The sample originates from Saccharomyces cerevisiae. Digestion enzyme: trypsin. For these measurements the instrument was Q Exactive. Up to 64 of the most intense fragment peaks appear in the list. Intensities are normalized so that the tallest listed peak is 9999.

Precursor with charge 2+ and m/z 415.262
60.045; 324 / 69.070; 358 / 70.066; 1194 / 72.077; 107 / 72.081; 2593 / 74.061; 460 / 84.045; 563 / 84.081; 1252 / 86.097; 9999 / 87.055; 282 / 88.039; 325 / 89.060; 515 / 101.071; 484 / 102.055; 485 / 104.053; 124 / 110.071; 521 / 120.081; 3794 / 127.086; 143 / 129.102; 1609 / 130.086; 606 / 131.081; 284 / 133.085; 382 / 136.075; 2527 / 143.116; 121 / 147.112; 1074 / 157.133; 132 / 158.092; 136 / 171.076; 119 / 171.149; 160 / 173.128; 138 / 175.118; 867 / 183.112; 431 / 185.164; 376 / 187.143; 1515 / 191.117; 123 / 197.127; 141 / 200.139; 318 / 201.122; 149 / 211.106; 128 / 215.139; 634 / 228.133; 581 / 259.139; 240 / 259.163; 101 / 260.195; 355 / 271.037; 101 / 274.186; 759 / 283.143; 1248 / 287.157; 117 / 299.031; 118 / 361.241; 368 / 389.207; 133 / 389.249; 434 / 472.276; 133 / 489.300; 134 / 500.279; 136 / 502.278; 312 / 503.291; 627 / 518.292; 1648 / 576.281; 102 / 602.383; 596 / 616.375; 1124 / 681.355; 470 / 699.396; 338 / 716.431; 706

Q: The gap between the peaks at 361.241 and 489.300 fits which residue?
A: A difference of 128.059 is observed; it matches glutamine (Q), residue mass 128.059.

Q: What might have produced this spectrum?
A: INLQTIK (high, 99%)

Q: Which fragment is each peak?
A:
74.061 → imm. T
84.045 → imm. Q-NH3
84.081 → imm. K-NH3
86.097 → imm. L/I
87.055 → imm. N
101.071 → imm. Q
129.102 → y1-H2O
130.086 → y1-NH3
147.112 → y1
200.139 → a2
211.106 → b2-NH3
228.133 → b2
260.195 → y2
361.241 → y3
472.276 → y4-NH3
489.300 → y4
602.383 → y5
699.396 → y6-NH3
716.431 → y6

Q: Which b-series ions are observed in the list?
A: b2.

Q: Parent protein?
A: Serine/threonine-protein kinase KIN4 (KIN4, Q01919), residues 302 to 308.

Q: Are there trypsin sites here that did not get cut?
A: It has none.